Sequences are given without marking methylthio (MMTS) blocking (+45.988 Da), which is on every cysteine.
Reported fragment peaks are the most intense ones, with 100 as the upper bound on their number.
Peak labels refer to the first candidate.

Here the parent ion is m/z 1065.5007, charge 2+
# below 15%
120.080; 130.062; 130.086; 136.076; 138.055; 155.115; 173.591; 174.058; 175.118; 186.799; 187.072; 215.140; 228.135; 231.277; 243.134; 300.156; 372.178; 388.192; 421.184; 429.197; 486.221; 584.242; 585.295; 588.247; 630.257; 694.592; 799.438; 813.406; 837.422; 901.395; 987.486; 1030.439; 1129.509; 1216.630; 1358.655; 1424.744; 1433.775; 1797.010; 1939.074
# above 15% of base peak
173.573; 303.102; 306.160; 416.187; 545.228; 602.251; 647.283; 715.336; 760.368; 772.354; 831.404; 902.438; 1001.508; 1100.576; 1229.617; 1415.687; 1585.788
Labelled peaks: 175.118 -> y1 +R, 306.160 -> y2 +M, 421.184 -> y3 +D, 647.283 -> y5 +PE, 760.368 -> y6 +L, 831.404 -> y7 +A, 902.438 -> y8 +A, 1001.508 -> y9 +V, 1100.576 -> y10 +V, 1229.617 -> y11 +E, 1358.655 -> y12 +E, 1415.687 -> y13 +G, 1585.788 -> y15 +GL, 174.058 -> b1 +[Acetyl]-M, 303.102 -> b2 +E, 416.187 -> b3 +L, 545.228 -> b4 +E, 602.251 -> b5 +G, 715.336 -> b6 +L, 772.354 -> b7 +G, 901.395 -> b8 +E, 1030.439 -> b9 +E, 1129.509 -> b10 +V, 630.257 -> y5-NH3, 584.242 -> b5-H2O, 388.192 -> a3, 187.072 -> EG internal, 215.140 -> EL-CO internal, 228.135 -> GLG internal, 243.134 -> EL internal, 300.156 -> LEG internal, 372.178 -> ELE internal, 429.197 -> ELEG internal
Leading candidate: [Acetyl]-MELEGLGEEVVAALPEDMR
Confidence: 0.90
Chemical formula: C90H148N22O33S2
Precursor mass error: -7.1 ppm
Source protein: MIA SH3 domain ER export factor 2 (Mia2, E9Q3S2)
Taxon: Mus musculus
Measured neutral mass: 2128.987 Da

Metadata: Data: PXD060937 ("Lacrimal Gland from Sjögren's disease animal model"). The specimen is from Mus musculus. Sample conditions: material: lacrimal gland; strain: BALB/c; health: healthy control; time: 38 weeks of age; extract: urea lysate, S-Trap tryptic digest. The proteins were cleaved with trypsin. MS instrument: Orbitrap Fusion ETD | fragmentation: HCD.